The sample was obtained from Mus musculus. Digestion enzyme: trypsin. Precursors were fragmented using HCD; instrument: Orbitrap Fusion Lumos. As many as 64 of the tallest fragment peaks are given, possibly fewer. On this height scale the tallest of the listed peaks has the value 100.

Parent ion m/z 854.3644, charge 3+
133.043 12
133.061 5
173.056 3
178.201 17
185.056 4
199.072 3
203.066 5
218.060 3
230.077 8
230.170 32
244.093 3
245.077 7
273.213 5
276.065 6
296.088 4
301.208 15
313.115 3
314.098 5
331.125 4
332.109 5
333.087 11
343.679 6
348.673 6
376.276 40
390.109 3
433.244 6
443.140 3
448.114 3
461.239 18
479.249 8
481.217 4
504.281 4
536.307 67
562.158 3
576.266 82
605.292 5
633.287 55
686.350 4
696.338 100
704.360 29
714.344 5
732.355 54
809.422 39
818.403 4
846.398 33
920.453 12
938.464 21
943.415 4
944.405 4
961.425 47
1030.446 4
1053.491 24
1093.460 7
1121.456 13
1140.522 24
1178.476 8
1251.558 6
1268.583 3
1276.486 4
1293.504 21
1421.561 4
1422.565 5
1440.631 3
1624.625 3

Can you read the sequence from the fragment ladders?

The precursor appears at m/z 854.3644 with charge 3+; its neutral mass is 2560.071 Da.

y fragments, read from the C-terminus, starting with one water and one proton (19.018):
y1 376.276: +357.258 = K(+229.16)
y2 536.307: +160.031 = C(+57.02)
y3 696.338: +160.031 = C(+57.02)
y4 809.422: +113.084 = L/I
y5 938.464: +129.042 = E
y6 1053.491: +115.027 = D
y7 1140.522: +87.031 = S
y8 1268.583: +128.061 = Q
y10 1440.631: +172.048 = a gap consistent with D + G
Spacing between the final y ion and MH+: 1120.45 = a gap that this step does not resolve

From the N-terminus, the b series, with one proton (1.007) as its origin:
b1 301.208: +300.201 = A with the terminal +229.16
b2 461.239: +160.031 = C(+57.02)
b3 576.266: +115.027 = tentatively D
b4 633.287: +57.021 = G
b5 732.355: +99.068 = V
b6 846.398: +114.043 = N
b7 961.425: +115.027 = D
b8 1121.456: +160.031 = C(+57.02)
b9 1178.476: +57.020 = G
b10 1293.504: +115.028 = D
b11 1421.561: +128.057 = Q

Together the steps give [TMT6plex]-AC[Carbamidomethyl][gap 115.027]GVNDC[Carbamidomethyl]GDQSDELC[Carbamidomethyl]C[Carbamidomethyl]K[TMT6plex], with each open stretch written as its mass. Read L as L or I.

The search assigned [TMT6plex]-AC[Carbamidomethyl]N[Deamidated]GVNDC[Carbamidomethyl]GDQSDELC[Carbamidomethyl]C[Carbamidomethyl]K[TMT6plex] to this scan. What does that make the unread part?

Gap 115.027 -> N[Deamidated] (115.027)
Calculated mass 2560.070 Da; observed 2560.071 Da.

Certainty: 0.99
Peak labels: 696.34 = y3 | 576.27 = b3 | 536.31 = y2 | 633.29 = b4 | 732.36 = b5 | 961.43 = b7 | 376.28 = y1 | 809.42 = y4 | 846.40 = b6 | 230.17 = tag ion | 704.36 = a5 | 1140.52 = y7 | 1053.49 = y6 | 1293.50 = b10 | 938.46 = y5 | 461.24 = b2 | 301.21 = b1 | 1121.46 = b8 | 920.45 = y5-H2O | 133.04 = immonium C(cam) | 333.09 = C[Carbamidomethyl]N[Deamidated]G internal | 1178.48 = b9 | 230.08 = ND internal | 245.08 = DE internal | 1093.46 = a8 | 348.67 = y3(2+) | 433.24 = a2 | 1251.56 = y8-NH3 | 276.07 = C[Carbamidomethyl]N[Deamidated] internal | 1422.57 = b11 isotope | 332.11 = SDE internal | 314.10 = SDE-H2O internal | 203.07 = SD internal | 273.21 = a1 | 605.29 = a4 | 714.34 = b5-H2O | 1421.56 = b11 | 943.42 = b7-H2O | 944.41 = b7-NH3 | 185.06 = SD-H2O internal | 818.40 = a6 | 1276.49 = b10-NH3 | 331.13 = DQS internal | 244.09 = DQ internal | 313.12 = DQS-H2O internal | 1440.63 = y10 | 173.06 = N[Deamidated]G internal | 1268.58 = y8 | 390.11 = NDC[Carbamidomethyl] internal | 218.06 = C[Carbamidomethyl]G internal | 448.11 = DC[Carbamidomethyl]GD internal